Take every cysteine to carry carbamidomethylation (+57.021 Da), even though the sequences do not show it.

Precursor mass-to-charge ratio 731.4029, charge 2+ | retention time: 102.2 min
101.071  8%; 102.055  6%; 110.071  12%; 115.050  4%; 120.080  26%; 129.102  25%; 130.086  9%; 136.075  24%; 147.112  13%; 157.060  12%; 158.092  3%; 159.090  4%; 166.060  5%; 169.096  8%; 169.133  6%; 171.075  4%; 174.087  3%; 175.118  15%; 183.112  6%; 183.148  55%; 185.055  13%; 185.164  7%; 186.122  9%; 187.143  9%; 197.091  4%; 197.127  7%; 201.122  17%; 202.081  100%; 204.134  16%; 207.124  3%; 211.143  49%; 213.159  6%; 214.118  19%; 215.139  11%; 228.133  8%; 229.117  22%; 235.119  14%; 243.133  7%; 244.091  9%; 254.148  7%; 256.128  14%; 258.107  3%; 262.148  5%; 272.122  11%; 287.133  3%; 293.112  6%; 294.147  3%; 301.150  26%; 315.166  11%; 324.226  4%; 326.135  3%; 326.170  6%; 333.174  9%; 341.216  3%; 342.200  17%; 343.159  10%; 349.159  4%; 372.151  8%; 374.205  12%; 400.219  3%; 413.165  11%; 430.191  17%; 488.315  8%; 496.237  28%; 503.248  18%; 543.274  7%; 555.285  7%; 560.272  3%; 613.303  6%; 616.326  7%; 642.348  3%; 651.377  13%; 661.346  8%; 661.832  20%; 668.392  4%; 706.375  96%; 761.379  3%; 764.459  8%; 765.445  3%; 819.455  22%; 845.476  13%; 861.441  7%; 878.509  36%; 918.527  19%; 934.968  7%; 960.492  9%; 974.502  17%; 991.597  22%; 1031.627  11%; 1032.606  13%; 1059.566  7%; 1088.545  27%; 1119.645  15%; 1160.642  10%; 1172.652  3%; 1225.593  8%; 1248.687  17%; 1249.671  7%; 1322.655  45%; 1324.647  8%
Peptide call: VNEQINLYLLSR, 90%
Elemental formula: C65H108N18O20
Calculated monoisotopic mass: 1460.7987 Da
Precursor mass error: -5.1 ppm
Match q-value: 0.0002
Protein match: PXMP4 (MEDL_52754, A0A8S3UGY7)
Position in protein: 114-125
Measured neutral mass: 1460.791 Da
Residues whose order the peaks leave open: V1-N2
Ion assignments: imm. Q = 101.071, imm. E = 102.055, imm. Y = 136.075, y1-NH3 = 158.092, y1 = 175.118, a2 = 186.122, b2-NH3 = 197.091, b2 = 214.118, y2 = 262.148, a3 = 315.166, b3-NH3 = 326.135, b3 = 343.159, y4 = 488.315, y10-NH3++ = 616.326, y5 = 651.377, y6 = 764.459, y7 = 878.509, b8 = 974.502, y8 = 991.597, y9 = 1119.645, y10 = 1248.687
Further peaks fit a co-eluting peptide: SNVEIVIPIYEGK/2 at m/z 730.90, with y1 = 147.112, b2 = 202.081, y2 = 204.134, b3 = 301.150, y3 = 333.174, b4 = 430.191, y4 = 496.237, b5 = 543.274, y6 = 706.375, y7 = 819.455, y8 = 918.527, y10 = 1160.642

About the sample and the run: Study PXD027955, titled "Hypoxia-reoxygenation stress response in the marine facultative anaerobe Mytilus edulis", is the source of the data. The biological source of the sample is Mytilus edulis. Conditions of this sample: material: digestive gland mitochondria; extract: phosphoprotein enrichment; treatment: hypoxia-reoxygenation (10 min anoxia, 15 min reoxygenation). Proteins were subjected to digestion with trypsin. The data come from Q Exactive.